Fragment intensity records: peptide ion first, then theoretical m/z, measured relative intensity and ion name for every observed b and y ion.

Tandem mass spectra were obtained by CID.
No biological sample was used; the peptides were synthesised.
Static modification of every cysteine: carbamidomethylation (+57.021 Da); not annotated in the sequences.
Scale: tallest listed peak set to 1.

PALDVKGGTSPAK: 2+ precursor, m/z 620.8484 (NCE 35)
218.150 = 0.04 [y2]
280.656 = 0.01 [y6(2+)]
282.181 = 0.19 [b3]
309.166 = 0.01 [y7(2+)]
315.203 = 0.48 [y3]
341.200 = 0.01 [b7(2+)]
369.711 = 0.01 [b8(2+)]
373.214 = 0.04 [y8(2+)]
397.208 = 0.85 [b4]
402.235 = 0.16 [y4]
420.235 = 0.01 [b9(2+)]
422.748 = 0.17 [y9(2+)]
480.261 = 0.07 [y10(2+)]
496.277 = 0.49 [b5]
503.282 = 0.09 [y5]
512.277 = 0.03 [b11(2+)]
536.803 = 1.00 [y11(2+)]
547.796 = 0.07 [b12(2+)]
560.304 = 0.20 [y6]
572.322 = 0.34 [y12(2+)]
617.325 = 0.02 [y7]
624.372 = 0.01 [b6]
681.393 = 0.09 [b7]
738.414 = 0.05 [b8]
745.420 = 0.99 [y8]
839.462 = 0.11 [b9]
844.489 = 0.78 [y9]
926.494 = 0.29 [b10]
959.516 = 0.59 [y10]
1023.547 = 0.01 [b11]
1072.600 = 0.28 [y11]
1094.584 = 0.20 [b12]
1143.637 = 0.06 [y12]

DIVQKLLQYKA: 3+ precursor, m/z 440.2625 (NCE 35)
191.110 = 0.01 [y3(2+)]
218.150 = 0.01 [y2]
229.118 = 0.35 [b2]
255.140 = 0.01 [y4(2+)]
292.674 = 0.02 [b5(2+)]
311.682 = 0.02 [y5(2+)]
328.187 = 0.06 [b3]
368.224 = 0.01 [y6(2+)]
381.213 = 0.05 [y3]
432.271 = 0.01 [y7(2+)]
456.245 = 0.01 [b4]
509.272 = 0.15 [y4]
545.835 = 1.00 [y9(2+)]
551.319 = 0.01 [b9(2+)]
584.340 = 0.03 [b5]
602.377 = 0.01 [y10(2+)]
615.366 = 0.03 [b10(2+)]
622.356 = 0.04 [y5]
697.424 = 0.06 [b6]
735.440 = 0.02 [y6]
810.508 = 0.01 [b7]
863.535 = 0.01 [y7]
938.567 = 0.01 [b8]
1101.630 = 0.01 [b9]

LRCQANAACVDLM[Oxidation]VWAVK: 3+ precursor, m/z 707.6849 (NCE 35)
246.181 = 0.07 [y2]
252.152 = 0.01 [y4(2+)]
270.192 = 0.01 [b2]
315.163 = 0.04 [b5(2+)]
317.218 = 0.13 [y3]
372.185 = 0.02 [b6(2+)]
375.204 = 0.04 [y6(2+)]
407.703 = 0.04 [b7(2+)]
430.223 = 0.03 [b3]
431.746 = 0.04 [y7(2+)]
443.222 = 0.16 [b8(2+)]
489.260 = 0.06 [y8(2+)]
503.298 = 0.28 [y4]
523.237 = 0.24 [b9(2+)]
538.794 = 0.12 [y9(2+)]
558.282 = 0.09 [b4]
572.771 = 0.22 [b10(2+)]
602.366 = 0.17 [y5]
618.809 = 0.31 [y10(2+)]
629.319 = 0.09 [b5]
630.285 = 0.23 [b11(2+)]
654.328 = 0.17 [y11(2+)]
686.827 = 0.28 [b12(2+)]
743.362 = 0.11 [b6]
746.868 = 0.03 [y13(2+)]
749.401 = 0.13 [y6]
760.344 = 0.18 [b13(2+)]
809.879 = 0.29 [b14(2+)]
814.399 = 0.07 [b7]
846.416 = 0.05 [y15(2+)]
862.486 = 0.13 [y7]
885.436 = 0.24 [b8]
902.918 = 0.52 [b15(2+)]
926.431 = 0.05 [y16(2+)]
938.437 = 0.29 [b16(2+)]
977.512 = 0.42 [y8]
987.971 = 1.00 [b17(2+)]
1004.482 = 0.05 [y17(2+)]
1045.467 = 0.08 [b9]
1076.581 = 0.17 [y9]
1144.535 = 0.03 [b10]
1236.612 = 0.14 [y10]
1307.649 = 0.02 [y11]
1372.646 = 0.01 [b12]
1851.855 = 0.01 [y16]

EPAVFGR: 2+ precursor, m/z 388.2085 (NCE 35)
175.119 = 0.01 [y1]
227.103 = 0.01 [b2]
232.140 = 0.13 [y2]
239.642 = 0.01 [y4(2+)]
275.161 = 0.06 [y5(2+)]
298.140 = 0.01 [b3]
323.687 = 0.01 [y6(2+)]
379.209 = 1.00 [y3]
397.208 = 0.01 [b4]
478.277 = 0.02 [y4]
544.277 = 0.01 [b5]
549.314 = 0.03 [y5]
601.298 = 0.01 [b6]
646.367 = 0.01 [y6]

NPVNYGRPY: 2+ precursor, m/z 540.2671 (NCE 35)
182.081 = 0.02 [y1]
212.103 = 0.13 [b2]
279.134 = 0.39 [y2]
311.171 = 0.33 [b3]
328.164 = 0.01 [y5(2+)]
385.185 = 0.02 [y6(2+)]
401.204 = 0.04 [b7(2+)]
425.214 = 0.13 [b4]
434.719 = 0.20 [y7(2+)]
435.235 = 0.20 [y3]
449.730 = 0.06 [b8(2+)]
483.246 = 0.50 [y8(2+)]
492.257 = 0.53 [y4]
588.278 = 0.13 [b5]
645.299 = 0.01 [b6]
655.320 = 0.42 [y5]
769.363 = 1.00 [y6]
801.400 = 0.32 [b7]
868.431 = 0.16 [y7]
898.453 = 0.01 [b8]
965.484 = 0.01 [y8]

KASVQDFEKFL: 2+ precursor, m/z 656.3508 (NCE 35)
200.139 = 0.01 [b2]
279.170 = 0.16 [y2]
287.171 = 0.01 [b3]
315.166 = 0.01 [b6(2+)]
342.192 = 0.01 [y5(2+)]
386.240 = 0.04 [b4]
399.705 = 0.01 [y6(2+)]
407.265 = 0.09 [y3]
453.222 = 0.01 [b8(2+)]
463.735 = 0.01 [y7(2+)]
513.269 = 0.01 [y8(2+)]
514.298 = 0.04 [b5]
517.269 = 0.04 [b9(2+)]
536.308 = 0.03 [y4]
556.785 = 0.01 [y9(2+)]
590.803 = 1.00 [b10(2+)]
592.303 = 0.02 [y10(2+)]
629.325 = 0.23 [b6]
683.376 = 0.11 [y5]
776.394 = 0.09 [b7]
798.403 = 0.07 [y6]
905.436 = 0.44 [b8]
926.462 = 0.04 [y7]
1025.530 = 0.02 [y8]
1033.531 = 0.48 [b9]
1112.562 = 0.08 [y9]
1180.600 = 0.01 [b10]
1183.599 = 0.10 [y10]

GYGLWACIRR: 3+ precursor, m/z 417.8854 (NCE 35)
166.114 = 0.01 [y2(2+)]
175.119 = 0.01 [y1]
221.092 = 0.08 [b2]
278.114 = 0.02 [b3]
302.671 = 0.01 [y4(2+)]
331.220 = 0.01 [y2]
338.190 = 0.05 [y5(2+)]
391.198 = 0.04 [b4]
431.229 = 0.24 [y6(2+)]
444.304 = 0.01 [y3]
487.771 = 0.04 [y7(2+)]
516.282 = 1.00 [y8(2+)]
539.269 = 0.01 [b9(2+)]
577.277 = 0.01 [b5]
597.814 = 0.01 [y9(2+)]
604.335 = 0.01 [y4]
648.314 = 0.01 [b6]
675.372 = 0.01 [y5]
861.451 = 0.01 [y6]
921.429 = 0.01 [b8]

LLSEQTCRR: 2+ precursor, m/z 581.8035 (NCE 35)
175.119 = 0.18 [y1]
227.175 = 0.25 [b2]
314.207 = 0.14 [b3]
331.220 = 0.10 [y2]
360.682 = 1.00 [y5(2+)]
425.203 = 0.26 [y6(2+)]
443.250 = 0.07 [b4]
468.719 = 0.56 [y7(2+)]
491.251 = 0.09 [y3]
494.748 = 0.04 [b8(2+)]
525.261 = 0.39 [y8(2+)]
571.309 = 0.08 [b5]
592.298 = 0.04 [y4]
672.356 = 0.03 [b6]
720.357 = 0.05 [y5]
832.387 = 0.34 [b7]
849.400 = 0.02 [y6]
936.432 = 0.09 [y7]
988.488 = 0.60 [b8]

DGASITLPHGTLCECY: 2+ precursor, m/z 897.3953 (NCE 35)
331.125 = 0.02 [b4]
342.112 = 0.08 [y2]
444.209 = 0.03 [b5]
471.154 = 0.03 [y3]
475.241 = 0.01 [b10(2+)]
520.202 = 0.01 [y8(2+)]
545.257 = 0.08 [b6]
568.729 = 0.01 [y9(2+)]
582.306 = 0.01 [b12(2+)]
625.271 = 0.01 [y10(2+)]
631.185 = 0.13 [y4]
658.341 = 0.12 [b7]
662.322 = 0.01 [b13(2+)]
675.794 = 0.04 [y11(2+)]
726.843 = 0.02 [b14(2+)]
732.336 = 0.08 [y12(2+)]
744.269 = 0.04 [y5]
755.393 = 0.01 [b8]
775.853 = 0.14 [y13(2+)]
806.858 = 0.19 [b15(2+)]
811.371 = 0.02 [y14(2+)]
845.317 = 0.02 [y6]
902.338 = 0.01 [y7]
949.474 = 0.01 [b10]
1039.397 = 0.04 [y8]
1050.521 = 0.07 [b11]
1136.450 = 1.00 [y9]
1163.605 = 0.21 [b12]
1249.534 = 0.30 [y10]
1323.636 = 0.09 [b13]
1350.582 = 0.41 [y11]
1452.679 = 0.12 [b14]
1463.666 = 0.04 [y12]
1550.698 = 0.01 [y13]
1612.709 = 0.01 [b15]
1678.756 = 0.01 [y15]

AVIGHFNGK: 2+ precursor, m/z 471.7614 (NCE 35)
147.113 = 0.01 [y1]
171.113 = 0.09 [b2]
204.134 = 0.02 [y2]
233.126 = 0.01 [y4(2+)]
284.197 = 0.03 [b3]
301.656 = 0.10 [y5(2+)]
313.176 = 0.02 [b6(2+)]
318.177 = 0.03 [y3]
330.167 = 0.05 [y6(2+)]
341.218 = 0.03 [b4]
386.709 = 1.00 [y7(2+)]
398.709 = 0.01 [b8(2+)]
436.243 = 0.09 [y8(2+)]
465.246 = 0.10 [y4]
478.277 = 0.02 [b5]
602.305 = 0.11 [y5]
625.346 = 0.03 [b6]
659.326 = 0.37 [y6]
739.389 = 0.03 [b7]
772.410 = 0.29 [y7]
796.410 = 0.04 [b8]
871.478 = 0.01 [y8]

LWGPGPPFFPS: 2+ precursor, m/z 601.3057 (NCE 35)
203.103 = 0.30 [y2]
300.171 = 0.04 [b2]
350.171 = 0.24 [y3]
357.192 = 0.06 [b3]
454.245 = 0.35 [b4]
497.239 = 0.05 [y4]
511.266 = 0.08 [b5]
594.292 = 0.09 [y5]
608.319 = 0.01 [b6]
691.345 = 0.07 [y6]
748.366 = 0.02 [y7]
845.419 = 0.09 [y8]
852.440 = 0.36 [b8]
902.441 = 0.08 [y9]
999.509 = 1.00 [b9]
1096.562 = 0.01 [b10]

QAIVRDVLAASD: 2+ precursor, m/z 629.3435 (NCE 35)
200.103 = 0.02 [b2]
221.077 = 0.27 [y2]
292.114 = 0.18 [y3]
313.187 = 0.08 [b3]
342.195 = 0.01 [b6(2+)]
363.151 = 0.14 [y4]
391.730 = 0.01 [b7(2+)]
412.255 = 0.02 [b4]
448.272 = 0.10 [b8(2+)]
473.254 = 0.01 [y9(2+)]
476.235 = 0.18 [y5]
483.790 = 0.42 [b9(2+)]
519.309 = 0.79 [b10(2+)]
529.796 = 0.04 [y10(2+)]
562.825 = 1.00 [b11(2+)]
565.314 = 0.03 [y11(2+)]
568.357 = 0.05 [b5]
575.304 = 0.05 [y6]
683.383 = 0.04 [b6]
690.330 = 0.03 [y7]
782.452 = 0.23 [b7]
846.432 = 0.10 [y8]
895.536 = 0.53 [b8]
945.500 = 0.13 [y9]
966.573 = 0.56 [b9]
1037.610 = 0.44 [b10]
1058.584 = 0.08 [y10]
1124.642 = 0.01 [b11]
1129.621 = 0.01 [y11]

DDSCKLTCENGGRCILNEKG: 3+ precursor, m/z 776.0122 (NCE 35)
224.114 = 0.01 [y4(2+)]
231.061 = 0.01 [b2]
318.093 = 0.04 [b3]
333.177 = 0.05 [y3]
337.198 = 0.11 [y6(2+)]
360.155 = 0.01 [b6(2+)]
417.213 = 0.05 [y7(2+)]
447.220 = 0.09 [y4]
478.124 = 0.06 [b4]
495.263 = 0.07 [y8(2+)]
523.774 = 0.06 [y9(2+)]
552.285 = 0.04 [y10(2+)]
555.216 = 0.06 [b9(2+)]
560.304 = 0.08 [y5]
606.219 = 0.05 [b5]
609.306 = 0.24 [y11(2+)]
612.237 = 0.05 [b10(2+)]
669.258 = 0.10 [b12(2+)]
673.388 = 0.31 [y6]
673.828 = 0.31 [y12(2+)]
719.303 = 0.63 [b6]
747.309 = 0.39 [b13(2+)]
753.843 = 0.28 [y13(2+)]
804.367 = 0.60 [y14(2+)]
820.351 = 0.11 [b7]
827.324 = 0.09 [b14(2+)]
833.419 = 0.05 [y7]
860.909 = 0.92 [y15(2+)]
883.866 = 0.22 [b15(2+)]
924.956 = 0.23 [y16(2+)]
940.408 = 0.30 [b16(2+)]
980.381 = 0.11 [b8]
989.520 = 0.08 [y8]
997.430 = 0.60 [b17(2+)]
1004.972 = 0.26 [y17(2+)]
1048.488 = 0.35 [y18(2+)]
1061.951 = 1.00 [b18(2+)]
1103.563 = 0.03 [y10]
1109.424 = 0.07 [b9]
1125.999 = 0.02 [b19(2+)]
1217.606 = 0.02 [y11]
1223.467 = 0.03 [b10]
1280.488 = 0.02 [b11]
1346.648 = 0.03 [y12]
1493.611 = 0.01 [b13]
1879.810 = 0.01 [b16]

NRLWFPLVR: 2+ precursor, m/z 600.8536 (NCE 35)
175.119 = 0.18 [y1]
271.151 = 0.24 [b2]
274.187 = 0.02 [y2]
359.195 = 0.01 [b5(2+)]
384.235 = 0.07 [b3]
387.271 = 0.04 [y3]
407.722 = 0.23 [b6(2+)]
409.240 = 0.01 [y6(2+)]
464.264 = 0.08 [b7(2+)]
465.782 = 0.07 [y7(2+)]
484.324 = 0.57 [y4]
513.798 = 0.06 [b8(2+)]
543.832 = 0.15 [y8(2+)]
570.315 = 0.23 [b4]
631.393 = 0.52 [y5]
717.383 = 0.67 [b5]
814.436 = 0.02 [b6]
817.472 = 0.86 [y6]
927.520 = 0.44 [b7]
930.556 = 1.00 [y7]
1026.588 = 0.81 [b8]